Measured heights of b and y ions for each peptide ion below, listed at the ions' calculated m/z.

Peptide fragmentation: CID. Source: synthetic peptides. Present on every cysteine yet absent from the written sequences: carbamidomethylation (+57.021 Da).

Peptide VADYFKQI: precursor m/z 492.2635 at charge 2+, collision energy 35
171.113	300	b2
260.160	70	y2
286.140	190	b3
349.697	20	y5++
388.255	170	y3
407.211	180	y6++
426.716	480	b7++
442.729	50	y7++
449.203	170	b4
535.324	350	y4
596.271	150	b5
698.387	240	y5
724.366	170	b6
813.414	999	y6
852.425	579	b7
884.451	130	y7

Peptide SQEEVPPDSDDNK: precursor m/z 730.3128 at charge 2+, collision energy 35
216.098	10	b2
345.140	20	b3
474.183	50	b4
573.251	420	b5
578.242	20	y5
670.304	10	b6
790.321	20	y7
887.374	999	y8
986.443	50	y9
1115.485	20	y10
1199.470	10	b11
1244.528	30	y11

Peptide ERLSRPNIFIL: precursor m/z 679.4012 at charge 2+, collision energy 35
245.186	10	y2
286.151	30	b2
427.236	50	b7++
483.778	50	b8++
557.312	200	b9++
613.854	170	b10++
614.880	999	y10++
642.368	60	b5
716.434	30	y6
959.567	40	y8
1072.651	100	y9